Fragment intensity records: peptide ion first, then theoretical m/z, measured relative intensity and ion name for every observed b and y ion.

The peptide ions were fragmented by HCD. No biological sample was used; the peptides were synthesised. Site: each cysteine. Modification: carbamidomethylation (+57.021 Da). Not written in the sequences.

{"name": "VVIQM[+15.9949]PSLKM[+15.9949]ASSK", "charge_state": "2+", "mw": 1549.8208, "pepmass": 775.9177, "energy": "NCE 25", "peak_list": [[147.11, 12, "y1"], [199.14, 29, "b2"], [312.23, 10, "b3"], [587.32, 26, "b5"], [620.31, 43, "y11²⁺"], [676.85, 85, "y12²⁺"], [726.38, 13, "y13²⁺"], [964.51, 100, "y9"], [1111.55, 29, "y10"], [1239.61, 9, "y11"]]}

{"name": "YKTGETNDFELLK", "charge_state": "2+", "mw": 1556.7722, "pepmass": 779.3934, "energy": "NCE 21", "peak_list": [[147.11, 10, "y1"], [260.20, 7, "y2"], [292.17, 64, "b2"], [373.28, 8, "y3"], [393.21, 12, "b3"], [502.32, 3, "y4"], [579.28, 9, "b5"], [633.81, 4, "y11²⁺"], [649.39, 13, "y5"], [649.80, 4, "b11²⁺"], [680.33, 6, "b6"], [697.86, 18, "y12²⁺"], [706.34, 10, "b12²⁺"], [764.42, 4, "y6"], [878.46, 3, "y7"], [909.39, 12, "b8"], [979.51, 17, "y8"], [1108.55, 5, "y9"], [1165.57, 24, "y10"], [1185.51, 9, "b10"], [1266.62, 100, "y11"], [1298.59, 10, "b11"], [1411.67, 14, "b12"]]}

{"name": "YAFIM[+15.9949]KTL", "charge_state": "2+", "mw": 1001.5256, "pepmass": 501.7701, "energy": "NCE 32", "peak_list": [[132.10, 12, "y1"], [235.11, 100, "b2"], [311.19, 6, "y5²⁺"], [361.24, 47, "y3"], [382.18, 17, "b3"], [384.72, 15, "y6²⁺"], [495.26, 2, "b4"], [508.28, 60, "y4"], [621.36, 35, "y5"], [768.43, 38, "y6"], [839.47, 19, "y7"], [871.44, 4, "b7"]]}

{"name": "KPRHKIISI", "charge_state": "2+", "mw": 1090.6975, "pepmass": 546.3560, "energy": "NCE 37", "peak_list": [[110.07, 25, "H immonium"], [132.10, 21, "y1"], [219.13, 73, "y2"], [324.21, 48, "b5²⁺"], [380.75, 100, "b6²⁺"], [437.29, 72, "b7²⁺"], [480.81, 21, "b8²⁺"], [519.32, 24, "b4"], [647.41, 41, "b5"], [760.49, 48, "b6"]]}